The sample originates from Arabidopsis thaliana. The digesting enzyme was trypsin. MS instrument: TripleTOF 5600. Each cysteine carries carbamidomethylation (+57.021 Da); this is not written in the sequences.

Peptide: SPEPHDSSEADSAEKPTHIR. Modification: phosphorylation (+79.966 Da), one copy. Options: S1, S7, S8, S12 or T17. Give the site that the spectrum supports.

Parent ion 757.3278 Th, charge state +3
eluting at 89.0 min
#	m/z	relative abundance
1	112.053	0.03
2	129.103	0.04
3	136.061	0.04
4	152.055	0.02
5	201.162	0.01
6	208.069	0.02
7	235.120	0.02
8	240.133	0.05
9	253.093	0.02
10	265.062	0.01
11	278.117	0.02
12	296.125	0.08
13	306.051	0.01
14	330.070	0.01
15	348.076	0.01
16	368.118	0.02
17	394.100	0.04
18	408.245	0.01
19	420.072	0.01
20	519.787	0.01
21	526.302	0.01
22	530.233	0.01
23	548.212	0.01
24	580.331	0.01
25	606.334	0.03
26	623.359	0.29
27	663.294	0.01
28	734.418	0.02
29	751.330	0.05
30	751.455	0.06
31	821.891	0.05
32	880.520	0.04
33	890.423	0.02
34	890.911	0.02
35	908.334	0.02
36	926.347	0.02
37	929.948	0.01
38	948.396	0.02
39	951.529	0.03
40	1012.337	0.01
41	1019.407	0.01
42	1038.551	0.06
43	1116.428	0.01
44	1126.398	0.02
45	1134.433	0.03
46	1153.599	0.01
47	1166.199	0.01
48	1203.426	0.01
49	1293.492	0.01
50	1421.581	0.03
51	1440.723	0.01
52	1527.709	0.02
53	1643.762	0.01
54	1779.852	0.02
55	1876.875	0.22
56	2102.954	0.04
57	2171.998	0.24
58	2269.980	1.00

y15(2+) at 821.891, y17 at 1876.875 and y19 at 2102.954: consistent with S1, not with S7. y15(2+) at 821.891, y17 at 1876.875 and y19 at 2102.954: consistent with S1, not with S8. S1, not S12, is consistent with y15(2+) at 821.891, y9 at 1038.551 and y17 at 1876.875. Result: site S1, S(+79.97)PEPHDSSEADSAEKPTHIR.

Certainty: almost certain, 99%
Interpreted peaks: 526.302 [y4], 623.359 [y5], 751.455 [y6], 951.529 [y8], 1038.551 [y9], 519.787 [y9(2+)], 1153.599 [y10], 1440.723 [y13], 821.891 [y15(2+)], 1779.852 [y16], 890.423 [y16(2+)], 1876.875 [y17], 2102.954 [y19], 265.062 [b2], 394.100 [b3], 606.334 [y5-17], 734.418 [y6-17], 929.948 [y17-18(2+)], 296.125 [b3-98], 530.233 [b5-98], 1019.407 [b10-98], 1134.433 [b11-98], 751.330 [precursor-18(3+)], 2269.980 [precursor]